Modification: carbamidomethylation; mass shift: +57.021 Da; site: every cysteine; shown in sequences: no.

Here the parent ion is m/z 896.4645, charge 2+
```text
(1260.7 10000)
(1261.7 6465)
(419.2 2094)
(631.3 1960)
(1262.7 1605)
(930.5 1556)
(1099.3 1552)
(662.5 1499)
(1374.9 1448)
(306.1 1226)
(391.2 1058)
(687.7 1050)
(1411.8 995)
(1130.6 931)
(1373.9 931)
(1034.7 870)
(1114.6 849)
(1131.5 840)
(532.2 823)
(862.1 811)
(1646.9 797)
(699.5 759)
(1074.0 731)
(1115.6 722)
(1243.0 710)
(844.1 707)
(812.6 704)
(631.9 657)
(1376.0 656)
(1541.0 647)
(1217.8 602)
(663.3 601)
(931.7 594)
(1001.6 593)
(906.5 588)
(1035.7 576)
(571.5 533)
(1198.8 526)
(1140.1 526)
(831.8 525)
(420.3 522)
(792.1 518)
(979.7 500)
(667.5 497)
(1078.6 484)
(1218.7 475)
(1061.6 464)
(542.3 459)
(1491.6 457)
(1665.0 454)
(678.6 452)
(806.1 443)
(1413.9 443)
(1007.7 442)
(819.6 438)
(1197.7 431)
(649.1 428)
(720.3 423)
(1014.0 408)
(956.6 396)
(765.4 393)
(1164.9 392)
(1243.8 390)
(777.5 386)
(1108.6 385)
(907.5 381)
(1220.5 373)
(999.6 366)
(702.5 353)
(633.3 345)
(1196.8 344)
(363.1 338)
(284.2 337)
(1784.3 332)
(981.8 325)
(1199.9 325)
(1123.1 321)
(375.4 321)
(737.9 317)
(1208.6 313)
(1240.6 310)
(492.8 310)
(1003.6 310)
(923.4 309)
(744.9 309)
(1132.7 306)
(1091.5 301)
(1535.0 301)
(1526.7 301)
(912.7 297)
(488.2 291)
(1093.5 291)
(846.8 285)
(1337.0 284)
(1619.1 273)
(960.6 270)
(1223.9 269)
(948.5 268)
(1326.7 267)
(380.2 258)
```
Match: [Formyl]-YNILPEKEDSPFALK
Match probability: 0.85
Alternative assignments: anything else [0.15]
PTMs: formylation on the N-terminus
Share of listed intensity explained: 45%
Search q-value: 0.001
From protein: Pregnancy zone protein (PZP, P20742)
Location: 1336-1350
Protein's organism: Homo sapiens
Observed mass: 1790.914 Da
Peak assignments: y6 = 662.5; y7 = 777.5; y8 = 906.5; y9 = 1034.7; y11 = 1260.7; y11++ = 631.3; y12 = 1373.9; y12++ = 687.7; b2 = 306.1; b3 = 419.2; b4 = 532.2; b9 = 1130.6; b10 = 1217.8; a3 = 391.2; b3 13C = 420.3; y8 13C = 907.5; y9 13C = 1035.7; b9 13C = 1131.5; b10 13C = 1218.7; y11 13C = 1261.7

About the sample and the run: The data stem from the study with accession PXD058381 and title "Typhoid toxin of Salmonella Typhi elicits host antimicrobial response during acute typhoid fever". Derived from Homo sapiens. The protease here was trypsin. Tandem mass spectra were obtained on LTQ Orbitrap Elite by means of CID fragmentation. Expect fragment mass errors of up to 0.5 m/z.